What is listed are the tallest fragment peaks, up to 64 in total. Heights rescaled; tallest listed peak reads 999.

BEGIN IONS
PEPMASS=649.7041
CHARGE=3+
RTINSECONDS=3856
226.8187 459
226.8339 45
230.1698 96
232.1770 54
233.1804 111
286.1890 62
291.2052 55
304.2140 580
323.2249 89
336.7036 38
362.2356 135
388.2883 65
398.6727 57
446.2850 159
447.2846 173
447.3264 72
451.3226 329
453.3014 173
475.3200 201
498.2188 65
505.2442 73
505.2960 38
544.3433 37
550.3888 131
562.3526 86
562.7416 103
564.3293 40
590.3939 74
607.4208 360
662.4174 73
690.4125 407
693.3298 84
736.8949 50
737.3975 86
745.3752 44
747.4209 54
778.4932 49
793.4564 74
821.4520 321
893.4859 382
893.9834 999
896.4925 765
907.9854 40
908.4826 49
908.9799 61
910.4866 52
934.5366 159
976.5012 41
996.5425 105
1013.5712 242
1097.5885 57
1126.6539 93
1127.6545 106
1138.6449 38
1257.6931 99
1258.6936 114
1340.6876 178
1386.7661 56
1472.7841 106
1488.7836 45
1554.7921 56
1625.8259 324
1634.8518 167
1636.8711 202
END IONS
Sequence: (tmtpro)-GISQMIYGADK(tmtpro)R
Confidence: firm
Monoisotopic mass: 1946.0905 Da | Mass error: +0.0 ppm | Matched intensity: 39% | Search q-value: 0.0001 | Protein: LysM domain-containing protein (Bd0063, Q6MRL4) | Observed mass: 1946.090 Da | Order taken from the database: G8-D10, K11-R12
Interpreted peaks: 304.2140 y2^2 | 362.2356 b1 | 447.3264 a2 | 475.3200 b2 | 544.3433 b3-H2O | 562.3526 b3 | 590.3939 y2-NH3 | 607.4208 y2 | 662.4174 a4 | 690.4125 b4 | 736.8949 y10^2 | 737.3975 y10^2 M+1 | 793.4564 a5 | 821.4520 b5 | 934.5366 b6 | 996.5425 y6-NH3 | 1013.5712 y6 | 1097.5885 b7 | 1126.6539 y7 | 1127.6545 y7 M+1 | 1257.6931 y8 | 1258.6936 y8 M+1 | 1340.6876 b10 | 1472.7841 y10

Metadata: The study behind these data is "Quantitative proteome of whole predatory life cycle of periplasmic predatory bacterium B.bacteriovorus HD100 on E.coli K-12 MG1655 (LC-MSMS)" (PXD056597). The specimen is from Bdellovibrio bacteriovorus HD100. The enzyme used for digestion was trypsin. Data were collected on Orbitrap Fusion Lumos.